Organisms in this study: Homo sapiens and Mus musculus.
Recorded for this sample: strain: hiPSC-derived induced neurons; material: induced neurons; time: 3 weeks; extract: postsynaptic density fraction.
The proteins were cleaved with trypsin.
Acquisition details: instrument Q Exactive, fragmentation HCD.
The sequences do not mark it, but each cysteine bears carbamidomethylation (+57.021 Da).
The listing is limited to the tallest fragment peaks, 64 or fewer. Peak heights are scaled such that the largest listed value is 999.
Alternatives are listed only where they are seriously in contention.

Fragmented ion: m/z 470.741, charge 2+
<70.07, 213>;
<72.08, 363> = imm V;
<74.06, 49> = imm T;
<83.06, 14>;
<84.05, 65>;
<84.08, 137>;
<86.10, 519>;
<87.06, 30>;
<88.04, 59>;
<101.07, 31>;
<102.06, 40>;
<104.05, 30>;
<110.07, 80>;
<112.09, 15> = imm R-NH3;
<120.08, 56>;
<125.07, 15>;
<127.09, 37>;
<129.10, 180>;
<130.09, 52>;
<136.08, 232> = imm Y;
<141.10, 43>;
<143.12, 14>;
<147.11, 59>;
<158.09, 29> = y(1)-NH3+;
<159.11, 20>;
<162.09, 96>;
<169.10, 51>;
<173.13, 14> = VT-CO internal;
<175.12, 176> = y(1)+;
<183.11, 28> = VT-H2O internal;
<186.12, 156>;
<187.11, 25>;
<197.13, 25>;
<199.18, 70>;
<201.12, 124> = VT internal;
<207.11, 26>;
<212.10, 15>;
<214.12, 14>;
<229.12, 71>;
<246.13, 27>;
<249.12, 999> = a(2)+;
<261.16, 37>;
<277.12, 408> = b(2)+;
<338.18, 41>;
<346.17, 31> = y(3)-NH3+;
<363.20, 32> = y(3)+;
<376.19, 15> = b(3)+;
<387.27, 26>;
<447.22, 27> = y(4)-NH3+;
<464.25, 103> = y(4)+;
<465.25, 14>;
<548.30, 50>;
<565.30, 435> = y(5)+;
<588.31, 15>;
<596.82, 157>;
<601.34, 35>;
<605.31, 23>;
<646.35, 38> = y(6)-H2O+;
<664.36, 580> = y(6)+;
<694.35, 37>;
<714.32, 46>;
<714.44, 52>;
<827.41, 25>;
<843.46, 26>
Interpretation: (+26.02)-SYVTTSTR - 75%; something else - 25%